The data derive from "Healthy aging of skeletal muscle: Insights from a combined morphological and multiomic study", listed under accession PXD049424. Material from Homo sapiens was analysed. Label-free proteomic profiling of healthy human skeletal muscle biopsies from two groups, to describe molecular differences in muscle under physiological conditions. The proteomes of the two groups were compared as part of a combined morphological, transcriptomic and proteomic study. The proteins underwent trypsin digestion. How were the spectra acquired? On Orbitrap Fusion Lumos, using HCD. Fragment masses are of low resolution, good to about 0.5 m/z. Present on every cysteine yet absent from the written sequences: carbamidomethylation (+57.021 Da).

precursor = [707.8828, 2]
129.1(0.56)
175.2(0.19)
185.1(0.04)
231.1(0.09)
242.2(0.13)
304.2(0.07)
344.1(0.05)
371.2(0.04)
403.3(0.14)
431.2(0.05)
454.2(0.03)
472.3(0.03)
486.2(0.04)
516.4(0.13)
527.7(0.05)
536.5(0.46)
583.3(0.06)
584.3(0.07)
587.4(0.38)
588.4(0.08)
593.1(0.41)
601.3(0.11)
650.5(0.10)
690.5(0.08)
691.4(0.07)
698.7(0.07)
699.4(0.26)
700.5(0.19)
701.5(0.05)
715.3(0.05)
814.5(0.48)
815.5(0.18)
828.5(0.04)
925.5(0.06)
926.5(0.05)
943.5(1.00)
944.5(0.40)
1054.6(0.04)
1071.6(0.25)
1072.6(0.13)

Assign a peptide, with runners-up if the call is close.
DDLKENIAIVER (very strong)

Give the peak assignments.
175.2 -> y1 | 231.1 -> b2 | 304.2 -> y2 | 344.1 -> b3 | 403.3 -> y3 | 454.2 -> b4-H2O | 516.4 -> y4 | 536.5 -> y9^2+ | 583.3 -> b5-H2O | 584.3 -> b5-NH3 | 587.4 -> y5 | 588.4 -> y5 13C | 593.1 -> y10^2+ | 601.3 -> b5 | 650.5 -> y11^2+ | 700.5 -> y6 | 701.5 -> y6 13C | 715.3 -> b6 | 814.5 -> y7 | 815.5 -> y7 13C | 828.5 -> b7 | 925.5 -> y8-H2O | 943.5 -> y8 | 944.5 -> y8 13C | 1054.6 -> y9-NH3 | 1071.6 -> y9 | 1072.6 -> y9 13C

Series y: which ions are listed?
y1, y2, y3, y4, y5, y6, y7, y8, y9, y10 and y11.

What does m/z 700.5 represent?
At m/z 700.5: y6, corresponding to the last 6 residues (IAIVER), charge 1+.

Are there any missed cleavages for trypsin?
1; cleavage was missed after K4.

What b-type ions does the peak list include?
b2, b3, b5, b6 and b7.